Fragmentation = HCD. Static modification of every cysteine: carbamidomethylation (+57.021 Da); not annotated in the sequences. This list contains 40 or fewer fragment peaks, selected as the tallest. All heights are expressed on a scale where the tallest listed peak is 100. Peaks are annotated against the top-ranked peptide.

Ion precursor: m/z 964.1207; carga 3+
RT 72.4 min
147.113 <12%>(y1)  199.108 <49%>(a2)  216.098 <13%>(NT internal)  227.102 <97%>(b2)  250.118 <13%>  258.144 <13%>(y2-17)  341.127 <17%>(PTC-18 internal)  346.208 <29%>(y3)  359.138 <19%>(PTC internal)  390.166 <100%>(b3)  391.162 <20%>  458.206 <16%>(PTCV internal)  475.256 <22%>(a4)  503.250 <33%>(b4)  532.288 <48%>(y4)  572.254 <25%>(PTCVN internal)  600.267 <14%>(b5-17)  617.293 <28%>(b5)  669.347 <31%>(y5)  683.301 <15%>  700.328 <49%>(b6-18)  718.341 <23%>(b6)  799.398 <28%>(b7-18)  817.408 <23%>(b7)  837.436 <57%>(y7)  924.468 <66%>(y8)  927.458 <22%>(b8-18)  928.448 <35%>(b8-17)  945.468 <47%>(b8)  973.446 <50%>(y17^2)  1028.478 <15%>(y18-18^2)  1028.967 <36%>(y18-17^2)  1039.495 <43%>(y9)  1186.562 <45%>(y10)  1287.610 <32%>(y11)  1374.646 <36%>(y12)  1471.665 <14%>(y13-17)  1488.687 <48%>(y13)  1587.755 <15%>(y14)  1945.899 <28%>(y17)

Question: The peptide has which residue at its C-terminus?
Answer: Lysine, written K.

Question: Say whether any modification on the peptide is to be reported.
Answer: Modifications to report: none.

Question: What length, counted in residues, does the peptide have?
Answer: 25 residues long.

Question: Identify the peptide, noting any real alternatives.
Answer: PEYLNTVQPTCVNSTFDSPAHWAQK
Estimated confidence: firm

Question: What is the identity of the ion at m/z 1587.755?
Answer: At m/z 1587.755: y14, corresponding to the last 14 residues (VNSTFDSPAHWAQK), charge 1+.

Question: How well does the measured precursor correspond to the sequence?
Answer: The deviation from the calculated m/z of 964.1203 is +0.4 ppm.

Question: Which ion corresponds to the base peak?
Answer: mz=390.166; ion=b3; description=the first 3 residues (PEY), charge 1+